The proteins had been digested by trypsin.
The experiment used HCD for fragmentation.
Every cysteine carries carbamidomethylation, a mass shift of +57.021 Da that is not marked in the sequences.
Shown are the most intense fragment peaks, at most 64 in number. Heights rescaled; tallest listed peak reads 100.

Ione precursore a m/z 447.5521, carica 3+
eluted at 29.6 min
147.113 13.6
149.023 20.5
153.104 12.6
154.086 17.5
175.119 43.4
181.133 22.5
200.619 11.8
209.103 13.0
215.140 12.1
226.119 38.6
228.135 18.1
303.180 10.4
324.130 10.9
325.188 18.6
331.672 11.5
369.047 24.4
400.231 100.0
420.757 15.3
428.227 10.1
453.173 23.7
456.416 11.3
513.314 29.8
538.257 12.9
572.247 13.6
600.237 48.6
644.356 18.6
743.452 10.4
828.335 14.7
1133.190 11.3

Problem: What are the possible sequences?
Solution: AHDEFPMLPQR - almost certain, 99%

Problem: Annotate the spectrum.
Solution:
175.119 → y1
200.619 → y3^2
209.103 → b2
226.119 → int(PQ)
303.180 → y2
324.130 → b3
400.231 → y3
453.173 → b4
513.314 → y4
572.247 → a5
600.237 → b5
644.356 → y5
828.335 → b7

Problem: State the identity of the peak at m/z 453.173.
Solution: m/z 453.173 corresponds to b4, i.e. the first 4 residues (AHDE), charge 1+.

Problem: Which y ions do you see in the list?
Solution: y1, y2, y3, y4 and y5.